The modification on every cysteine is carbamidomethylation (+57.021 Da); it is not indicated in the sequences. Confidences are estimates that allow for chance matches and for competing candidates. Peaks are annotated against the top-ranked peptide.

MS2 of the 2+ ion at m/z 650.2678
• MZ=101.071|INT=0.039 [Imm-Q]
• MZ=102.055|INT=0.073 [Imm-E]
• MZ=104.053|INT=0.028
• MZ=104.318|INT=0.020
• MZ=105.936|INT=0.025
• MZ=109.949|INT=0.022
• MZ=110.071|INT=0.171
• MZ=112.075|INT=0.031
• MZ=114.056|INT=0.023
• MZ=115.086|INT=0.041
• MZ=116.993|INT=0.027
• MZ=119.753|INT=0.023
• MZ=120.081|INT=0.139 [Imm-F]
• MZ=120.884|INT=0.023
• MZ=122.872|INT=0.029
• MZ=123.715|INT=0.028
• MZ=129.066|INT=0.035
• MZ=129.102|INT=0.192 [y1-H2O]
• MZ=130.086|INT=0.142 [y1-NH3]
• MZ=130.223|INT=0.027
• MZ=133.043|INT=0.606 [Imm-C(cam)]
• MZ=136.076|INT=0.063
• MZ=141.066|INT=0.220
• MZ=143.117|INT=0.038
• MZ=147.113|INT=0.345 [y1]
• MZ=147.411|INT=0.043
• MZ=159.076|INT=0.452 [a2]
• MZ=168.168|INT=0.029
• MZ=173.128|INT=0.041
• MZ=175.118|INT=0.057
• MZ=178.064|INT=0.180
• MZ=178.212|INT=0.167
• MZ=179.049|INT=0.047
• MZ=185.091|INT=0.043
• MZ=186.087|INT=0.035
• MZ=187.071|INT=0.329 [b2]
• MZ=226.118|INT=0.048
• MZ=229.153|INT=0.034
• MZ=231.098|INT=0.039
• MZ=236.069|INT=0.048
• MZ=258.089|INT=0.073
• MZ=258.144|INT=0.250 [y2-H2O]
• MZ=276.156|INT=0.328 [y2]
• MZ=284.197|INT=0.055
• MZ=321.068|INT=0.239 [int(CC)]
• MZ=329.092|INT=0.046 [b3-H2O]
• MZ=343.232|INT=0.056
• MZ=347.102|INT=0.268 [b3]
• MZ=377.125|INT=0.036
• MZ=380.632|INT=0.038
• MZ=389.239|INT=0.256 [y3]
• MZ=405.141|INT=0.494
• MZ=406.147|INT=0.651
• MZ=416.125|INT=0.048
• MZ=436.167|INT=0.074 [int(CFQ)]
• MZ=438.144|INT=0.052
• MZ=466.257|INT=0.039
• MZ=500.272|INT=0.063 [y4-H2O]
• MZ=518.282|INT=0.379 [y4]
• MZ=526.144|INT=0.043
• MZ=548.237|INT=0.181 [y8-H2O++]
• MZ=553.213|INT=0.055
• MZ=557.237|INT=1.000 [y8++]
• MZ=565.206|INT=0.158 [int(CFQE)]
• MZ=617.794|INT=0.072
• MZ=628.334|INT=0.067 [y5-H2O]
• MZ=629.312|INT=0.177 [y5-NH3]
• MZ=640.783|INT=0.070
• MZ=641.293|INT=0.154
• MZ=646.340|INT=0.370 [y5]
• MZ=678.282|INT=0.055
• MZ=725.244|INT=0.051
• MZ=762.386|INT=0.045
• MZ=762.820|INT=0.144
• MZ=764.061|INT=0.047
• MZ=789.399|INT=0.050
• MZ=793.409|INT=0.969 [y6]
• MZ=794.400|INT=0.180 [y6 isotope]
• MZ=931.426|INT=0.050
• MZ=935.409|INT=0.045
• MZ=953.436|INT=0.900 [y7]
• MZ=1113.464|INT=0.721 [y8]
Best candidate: GECCFQEIEK
Conf.: 99%
PTMs: only the fixed ones
Formula: C53H82N14O20S2
Mass error: -4.7 ppm
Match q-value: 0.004
Specificity: one end was not made by the enzyme
Residues whose order the peaks leave open: G1-E2

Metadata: Conditions of this sample: run type: standard; material: synthetic tryptic peptide pool. The spectra come from Orbitrap Fusion ETD, and fragmentation was by HCD. Sample: chemically synthesised peptides.